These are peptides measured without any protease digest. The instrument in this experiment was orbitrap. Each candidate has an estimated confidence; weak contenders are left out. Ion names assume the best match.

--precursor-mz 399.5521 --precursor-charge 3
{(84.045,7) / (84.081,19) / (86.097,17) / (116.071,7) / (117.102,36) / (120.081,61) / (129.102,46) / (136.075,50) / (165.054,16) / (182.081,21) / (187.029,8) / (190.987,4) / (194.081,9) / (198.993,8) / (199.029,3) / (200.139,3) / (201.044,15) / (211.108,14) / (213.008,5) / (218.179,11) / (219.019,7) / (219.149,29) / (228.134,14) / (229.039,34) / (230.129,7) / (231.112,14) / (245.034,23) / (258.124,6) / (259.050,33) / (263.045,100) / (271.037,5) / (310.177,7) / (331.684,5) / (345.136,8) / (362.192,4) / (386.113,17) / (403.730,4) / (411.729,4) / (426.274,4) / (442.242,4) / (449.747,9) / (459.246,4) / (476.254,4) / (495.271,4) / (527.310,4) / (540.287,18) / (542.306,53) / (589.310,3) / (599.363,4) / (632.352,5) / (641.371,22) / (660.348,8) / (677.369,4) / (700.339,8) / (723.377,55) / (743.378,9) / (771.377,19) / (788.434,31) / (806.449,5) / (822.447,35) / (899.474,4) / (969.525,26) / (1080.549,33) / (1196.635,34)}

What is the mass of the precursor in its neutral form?
The calculation (m/z − 1.00728) × 3 returns 1195.634 Da.

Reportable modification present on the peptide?
No.

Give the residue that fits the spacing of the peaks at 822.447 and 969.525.
The gap equals 147.078 and corresponds to phenylalanine (F), which has a residue mass of 147.068.

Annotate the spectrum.
* 182.08 = y1
* 310.18 = y2
* 723.38 = y6
* 362.19 = y6^2
* 822.45 = y7
* 411.73 = y7^2
* 969.53 = y8
* 228.13 = b2
* 476.25 = y8-H2O^2
* 1080.55 = y9-NH3
* 540.29 = y9-H2O^2
* 211.11 = b2-NH3
* 200.14 = a2
* 1196.64 = prec
* 442.24 = internal-VGRE
* 84.05 = immonium E-H2O
* 84.08 = immonium K-NH3
* 120.08 = immonium F
* 136.08 = immonium Y

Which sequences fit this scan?
VQFVGREAKY
Confidence: 99%
Also possible: n/a

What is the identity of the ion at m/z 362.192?
You are looking at y6^2 at m/z 362.192, which corresponds to the last 6 residues (GREAKY), charge 2+.

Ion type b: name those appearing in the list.
b2.